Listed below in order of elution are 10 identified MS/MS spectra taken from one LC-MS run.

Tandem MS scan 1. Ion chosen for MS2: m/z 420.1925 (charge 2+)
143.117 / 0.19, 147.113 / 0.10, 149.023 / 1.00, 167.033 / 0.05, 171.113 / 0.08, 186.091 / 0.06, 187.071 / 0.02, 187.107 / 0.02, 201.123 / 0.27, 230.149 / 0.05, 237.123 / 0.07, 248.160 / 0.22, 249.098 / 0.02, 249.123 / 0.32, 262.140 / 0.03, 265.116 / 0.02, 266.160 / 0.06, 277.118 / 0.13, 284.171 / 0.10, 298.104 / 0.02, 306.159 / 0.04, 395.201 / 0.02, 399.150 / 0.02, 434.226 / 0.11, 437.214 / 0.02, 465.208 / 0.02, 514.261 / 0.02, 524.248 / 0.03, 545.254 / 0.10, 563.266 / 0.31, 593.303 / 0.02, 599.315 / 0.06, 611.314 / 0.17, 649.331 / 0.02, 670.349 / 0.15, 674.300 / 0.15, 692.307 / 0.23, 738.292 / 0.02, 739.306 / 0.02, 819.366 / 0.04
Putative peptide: FEEGETK
How sure: 99%
Runners-up: none
Formula: C36H54N8O15; Explained intensity: 39%; Bonds covered: 5 of 6; Order not shown by the fragments: G4-E5
Explained peaks: y1 (147.113), y2-H2O (230.149), y2 (248.160), a2 (249.123), b2 (277.118), y4 (434.226), y5-H2O (545.254), y5 (563.266), y6-H2O (674.300), y6 (692.307)

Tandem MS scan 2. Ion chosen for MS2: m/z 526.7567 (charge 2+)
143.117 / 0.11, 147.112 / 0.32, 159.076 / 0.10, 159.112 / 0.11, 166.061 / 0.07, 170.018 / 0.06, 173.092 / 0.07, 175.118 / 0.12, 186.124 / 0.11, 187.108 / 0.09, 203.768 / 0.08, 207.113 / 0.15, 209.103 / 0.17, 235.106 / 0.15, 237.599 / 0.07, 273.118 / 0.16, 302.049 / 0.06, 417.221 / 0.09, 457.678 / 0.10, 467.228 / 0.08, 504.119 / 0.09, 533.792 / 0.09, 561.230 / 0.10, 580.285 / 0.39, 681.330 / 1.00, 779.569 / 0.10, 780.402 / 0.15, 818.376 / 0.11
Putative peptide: TGNVTYNQR
How sure: 90%
Runners-up: none
Formula: C43H69N15O16; Explained intensity: 49%; Bonds covered: 6 of 8; Order not shown by the fragments: T1-G2, N7-Q8
Explained peaks: b2 (159.076), y1 (175.118), b3 (273.118), y3 (417.221), y8-H2O++ (467.228), y4 (580.285), y5 (681.330), y6 (780.402)

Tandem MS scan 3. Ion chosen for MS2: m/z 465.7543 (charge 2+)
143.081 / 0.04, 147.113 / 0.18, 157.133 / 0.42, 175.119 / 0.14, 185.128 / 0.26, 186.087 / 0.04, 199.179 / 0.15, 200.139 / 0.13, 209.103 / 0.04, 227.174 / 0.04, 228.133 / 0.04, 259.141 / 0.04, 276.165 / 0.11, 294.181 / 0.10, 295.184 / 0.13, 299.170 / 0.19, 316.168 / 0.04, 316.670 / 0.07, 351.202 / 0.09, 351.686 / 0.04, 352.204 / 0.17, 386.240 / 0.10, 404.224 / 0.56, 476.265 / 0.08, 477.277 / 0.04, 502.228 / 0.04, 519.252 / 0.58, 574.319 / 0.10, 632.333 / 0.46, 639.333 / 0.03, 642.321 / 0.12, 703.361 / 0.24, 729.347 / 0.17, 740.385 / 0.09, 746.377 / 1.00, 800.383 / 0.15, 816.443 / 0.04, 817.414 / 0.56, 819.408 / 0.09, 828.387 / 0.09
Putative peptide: LANLDQTR
How sure: 99%
Runners-up: none
Formula: C38H67N13O14; Explained intensity: 71%; Bonds covered: 7 of 7; Order not shown by the fragments: none
Explained peaks: a2 (157.133), y1 (175.119), b2 (185.128), AN internal (186.087), NL-CO internal (200.139), NL internal (228.133), y2-NH3 (259.141), y2 (276.165), b3 (299.170), y5++ (316.670), y3 (404.224), y4-NH3 (502.228), y4 (519.252), y5 (632.333), y6-NH3 (729.347), y6 (746.377), y7-NH3 (800.383), y7 (817.414)

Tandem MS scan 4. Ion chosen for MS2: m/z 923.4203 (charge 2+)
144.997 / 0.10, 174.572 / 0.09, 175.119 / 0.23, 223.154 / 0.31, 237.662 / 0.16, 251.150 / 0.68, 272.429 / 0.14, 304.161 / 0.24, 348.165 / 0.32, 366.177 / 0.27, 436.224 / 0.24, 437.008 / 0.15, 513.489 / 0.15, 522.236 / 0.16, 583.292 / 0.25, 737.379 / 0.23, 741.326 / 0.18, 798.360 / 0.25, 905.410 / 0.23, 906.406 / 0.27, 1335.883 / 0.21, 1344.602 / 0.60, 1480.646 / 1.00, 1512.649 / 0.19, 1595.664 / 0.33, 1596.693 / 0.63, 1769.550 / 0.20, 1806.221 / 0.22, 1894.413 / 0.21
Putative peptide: HLDHSESLETYTEER
How sure: 90%
Runners-up: none
Formula: C77H116N22O31; Explained intensity: 44%; Bonds covered: 5 of 14; Order not shown by the fragments: H1-L2, H4-E9, T10-E13
Explained peaks: y1 (175.119), a2 (223.154), b2 (251.150), y2 (304.161), b3-H2O (348.165), b3 (366.177), y6 (798.360), y12 (1480.646), y13 (1595.664)

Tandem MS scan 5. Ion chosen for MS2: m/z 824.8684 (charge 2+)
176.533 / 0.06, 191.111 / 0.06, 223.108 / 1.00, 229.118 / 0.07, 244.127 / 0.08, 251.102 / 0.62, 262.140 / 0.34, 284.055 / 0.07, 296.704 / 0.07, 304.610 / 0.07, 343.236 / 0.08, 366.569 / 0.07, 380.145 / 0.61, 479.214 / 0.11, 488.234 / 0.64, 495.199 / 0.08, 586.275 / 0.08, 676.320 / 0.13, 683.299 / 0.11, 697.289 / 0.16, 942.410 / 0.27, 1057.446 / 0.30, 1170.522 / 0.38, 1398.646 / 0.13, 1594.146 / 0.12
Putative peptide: SYEVLDEHSTPEDK
How sure: 99%
Runners-up: none
Formula: C70H105N17O29; Explained intensity: 82%; Bonds covered: 8 of 13; Order not shown by the fragments: S1-Y2, E7-H8, S9-T10, P11-E12, D13-K14
Explained peaks: a2 (223.108), EV internal (229.118), y2-H2O (244.127), b2 (251.102), y2 (262.140), b3 (380.145), b4 (479.214), y4 (488.234), y6 (676.320), y8 (942.410), y9 (1057.446), y10 (1170.522), y12 (1398.646)

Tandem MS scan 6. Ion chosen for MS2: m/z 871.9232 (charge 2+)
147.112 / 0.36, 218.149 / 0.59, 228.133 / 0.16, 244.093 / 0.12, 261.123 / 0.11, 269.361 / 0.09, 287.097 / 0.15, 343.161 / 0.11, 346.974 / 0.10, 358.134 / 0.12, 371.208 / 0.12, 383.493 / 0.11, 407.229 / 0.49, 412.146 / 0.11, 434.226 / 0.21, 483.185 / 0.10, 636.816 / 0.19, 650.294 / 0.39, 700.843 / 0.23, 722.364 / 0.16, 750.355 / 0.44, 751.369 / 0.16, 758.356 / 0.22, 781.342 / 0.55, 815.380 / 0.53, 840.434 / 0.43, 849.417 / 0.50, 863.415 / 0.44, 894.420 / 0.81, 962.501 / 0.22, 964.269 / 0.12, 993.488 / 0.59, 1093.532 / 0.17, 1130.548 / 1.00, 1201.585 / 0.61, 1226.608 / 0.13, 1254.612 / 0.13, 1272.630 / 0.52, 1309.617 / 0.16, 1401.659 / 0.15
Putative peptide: INDGAAAHVLMSESEAK
How sure: 99%
Runners-up: none
Formula: C72H119N21O27S; Explained intensity: 80%; Bonds covered: 13 of 16; Order not shown by the fragments: G4-A5, S12-E13, S14-E15
Explained peaks: y1 (147.112), y2 (218.149), b2 (228.133), DGA internal (244.093), NDG internal (287.097), b3 (343.161), NDGA internal (358.134), y4 (434.226), y12++ (636.816), y6 (650.294), y14++ (700.843), b8 (750.355), y15++ (758.356), y7 (781.342), y16++ (815.380), b9 (849.417), precursor-NH3++ (863.415), y8 (894.420), b10 (962.501), y9 (993.488), b11 (1093.532), y10 (1130.548), y11 (1201.585), y12-H2O (1254.612), y12 (1272.630), b13 (1309.617)

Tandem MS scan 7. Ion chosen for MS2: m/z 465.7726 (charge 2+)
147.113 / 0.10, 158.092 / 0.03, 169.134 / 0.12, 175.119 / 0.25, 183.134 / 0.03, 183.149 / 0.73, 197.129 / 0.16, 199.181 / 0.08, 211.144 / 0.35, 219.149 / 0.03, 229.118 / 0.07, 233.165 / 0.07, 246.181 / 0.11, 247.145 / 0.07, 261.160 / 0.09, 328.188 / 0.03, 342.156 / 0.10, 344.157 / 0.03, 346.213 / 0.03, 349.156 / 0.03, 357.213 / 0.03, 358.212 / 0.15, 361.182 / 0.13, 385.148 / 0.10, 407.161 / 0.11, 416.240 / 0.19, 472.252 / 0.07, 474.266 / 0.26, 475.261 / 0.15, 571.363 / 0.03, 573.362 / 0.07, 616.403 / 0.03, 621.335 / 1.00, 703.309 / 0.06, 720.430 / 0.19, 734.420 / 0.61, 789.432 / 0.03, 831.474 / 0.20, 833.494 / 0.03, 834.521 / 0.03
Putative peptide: VPLFLADR
How sure: 99%
Runners-up: none
Formula: C44H71N11O11; Explained intensity: 73%; Bonds covered: 6 of 7; Order not shown by the fragments: A6-D7
Explained peaks: y1-NH3 (158.092), a2 (169.134), y1 (175.119), PL-CO internal (183.149), b2 (197.129), PL internal (211.144), LF-CO internal (233.165), LF internal (261.160), y3-NH3 (344.157), PLF internal (358.212), y3 (361.182), y7++ (416.240), y4 (474.266), y5 (621.335), y6 (734.420), y7 (831.474)

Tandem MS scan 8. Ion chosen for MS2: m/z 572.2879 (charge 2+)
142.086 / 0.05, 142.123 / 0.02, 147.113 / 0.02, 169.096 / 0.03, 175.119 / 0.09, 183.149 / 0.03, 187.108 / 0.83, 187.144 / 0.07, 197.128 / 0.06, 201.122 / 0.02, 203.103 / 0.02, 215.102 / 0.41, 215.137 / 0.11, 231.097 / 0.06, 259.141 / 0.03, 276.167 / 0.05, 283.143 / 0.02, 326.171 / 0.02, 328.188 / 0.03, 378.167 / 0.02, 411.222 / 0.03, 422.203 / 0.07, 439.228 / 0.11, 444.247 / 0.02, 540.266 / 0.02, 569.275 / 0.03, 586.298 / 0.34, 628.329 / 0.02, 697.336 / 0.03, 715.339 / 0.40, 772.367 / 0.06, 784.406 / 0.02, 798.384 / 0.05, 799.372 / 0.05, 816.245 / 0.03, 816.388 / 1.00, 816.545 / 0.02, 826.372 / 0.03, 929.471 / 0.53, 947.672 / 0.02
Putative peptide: DVITEFYTR
How sure: 99%
Runners-up: none
Formula: C52H78N12O17; Explained intensity: 90%; Bonds covered: 7 of 8; Order not shown by the fragments: D1-V2
Explained peaks: y1 (175.119), a2 (187.108), IT-CO internal (187.144), IT-H2O internal (197.128), TE-CO internal (203.103), b2 (215.102), IT internal (215.137), TE internal (231.097), y2-NH3 (259.141), y2 (276.167), b3 (328.188), TEF internal (378.167), b4-H2O (411.222), y3-NH3 (422.203), y3 (439.228), b5-H2O (540.266), y4-NH3 (569.275), y4 (586.298), y5-H2O (697.336), y5 (715.339), y6-H2O (798.384), y6 (816.388), y7 (929.471)

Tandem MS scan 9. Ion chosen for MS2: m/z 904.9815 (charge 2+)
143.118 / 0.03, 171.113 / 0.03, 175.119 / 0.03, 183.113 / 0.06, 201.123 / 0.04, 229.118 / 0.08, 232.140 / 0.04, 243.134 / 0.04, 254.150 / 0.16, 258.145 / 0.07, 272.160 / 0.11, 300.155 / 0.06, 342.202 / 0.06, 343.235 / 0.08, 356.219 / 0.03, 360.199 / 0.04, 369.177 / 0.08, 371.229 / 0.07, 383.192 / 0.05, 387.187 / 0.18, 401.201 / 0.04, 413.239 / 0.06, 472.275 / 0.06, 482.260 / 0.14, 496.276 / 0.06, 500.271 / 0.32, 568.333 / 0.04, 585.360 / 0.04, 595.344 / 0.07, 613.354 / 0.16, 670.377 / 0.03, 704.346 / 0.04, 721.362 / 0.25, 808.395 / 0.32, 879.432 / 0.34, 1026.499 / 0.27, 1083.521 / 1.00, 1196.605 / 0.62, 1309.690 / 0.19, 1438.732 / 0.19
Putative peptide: ISAVEIIGFASPTYQGR
How sure: 99%
Runners-up: none
Formula: C82H129N21O25; Explained intensity: 94%; Bonds covered: 13 of 16; Order not shown by the fragments: I1-S2, P12-Y14
Explained peaks: AV-CO internal (143.118), AV internal (171.113), y1 (175.119), b2-H2O (183.113), b2 (201.123), VE internal (229.118), y2 (232.140), EI internal (243.134), b3-H2O (254.150), SAV internal (258.145), b3 (272.160), AVE internal (300.155), VEI internal (342.202), a4 (343.235), EII internal (356.219), y3 (360.199), b4 (371.229), SAVE internal (387.187), AVEI internal (413.239), a5 (472.275), b5-H2O (482.260), b5 (500.271), a6 (585.360), b6-H2O (595.344), b6 (613.354), y6 (721.362), y7 (808.395), y8 (879.432), y9 (1026.499), y10 (1083.521), y11 (1196.605), y12 (1309.690), y13 (1438.732)

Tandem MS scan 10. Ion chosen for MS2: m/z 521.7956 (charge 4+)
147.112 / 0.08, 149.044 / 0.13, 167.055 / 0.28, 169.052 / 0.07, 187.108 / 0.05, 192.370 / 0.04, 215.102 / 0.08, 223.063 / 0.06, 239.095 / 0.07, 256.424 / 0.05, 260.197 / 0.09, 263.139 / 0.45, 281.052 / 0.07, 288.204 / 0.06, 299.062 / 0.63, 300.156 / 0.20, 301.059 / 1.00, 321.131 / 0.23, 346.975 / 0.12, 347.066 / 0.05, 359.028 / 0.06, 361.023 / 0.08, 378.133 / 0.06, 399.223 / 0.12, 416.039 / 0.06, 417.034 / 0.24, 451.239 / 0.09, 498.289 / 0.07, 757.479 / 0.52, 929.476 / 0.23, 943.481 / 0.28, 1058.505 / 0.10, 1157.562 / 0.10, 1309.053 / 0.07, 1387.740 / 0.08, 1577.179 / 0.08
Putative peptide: VDTGRVDSVLDAVGELVVLK
How sure: 90%
Runners-up: none
Formula: C91H158N24O31; Explained intensity: 17%; Bonds covered: 5 of 19; Order not shown by the fragments: V1-D2, T3-V9, L10-V13, G14-V18
Explained peaks: y1 (147.112), a2 (187.108), b2 (215.102), y2 (260.197), y7 (757.479), b9 (929.476)

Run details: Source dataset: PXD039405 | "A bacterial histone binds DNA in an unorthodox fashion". Sample details: organism: Bdellovibrio bacteriovorus; material: cells; extract: whole cell extract; method: Q Exactive, HCD, 120 min gradient. Protease: trypsin. Which fragmentation method? HCD.